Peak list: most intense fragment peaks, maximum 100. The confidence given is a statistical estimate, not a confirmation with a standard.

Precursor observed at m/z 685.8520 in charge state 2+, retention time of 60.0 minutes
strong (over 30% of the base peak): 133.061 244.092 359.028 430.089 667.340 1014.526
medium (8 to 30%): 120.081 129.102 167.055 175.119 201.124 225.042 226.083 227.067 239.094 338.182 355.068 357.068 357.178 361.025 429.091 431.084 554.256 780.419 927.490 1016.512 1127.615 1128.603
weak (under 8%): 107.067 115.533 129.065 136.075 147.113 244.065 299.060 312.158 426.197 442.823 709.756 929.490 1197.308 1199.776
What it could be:
#1 DQISFLLSEYR, 99%
Calculated mass: 1369.6878 Da
Precursor error: +1.2 ppm
Backbone bonds with an ion: 8 of 10
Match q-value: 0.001
Source protein: Peptidase S49 domain-containing protein (CAUS1442_LOCUS14802, A0A7R9ZSU9)
Position in protein: 24-34
Residues the ladder does not order: D1-Q2, S8-E9
Peak identities: 120.081 Imm-F; 136.075 Imm-Y; 175.119 y1; 201.124 int. IS; 226.083 b2-H2O; 227.067 b2-NH3; 244.092 b2; 338.182 y2; 357.178 b3; 426.197 b4-H2O; 554.256 y4; 667.340 y5; 780.419 y6; 927.490 y7; 1014.526 y8; 1127.615 y9

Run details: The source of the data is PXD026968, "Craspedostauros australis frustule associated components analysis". The biological source of the sample is Craspedostauros australis. Experimental condition: material: frustule (cell wall) extract. Protease for the digest: trypsin. Instrument used: Q Exactive HF.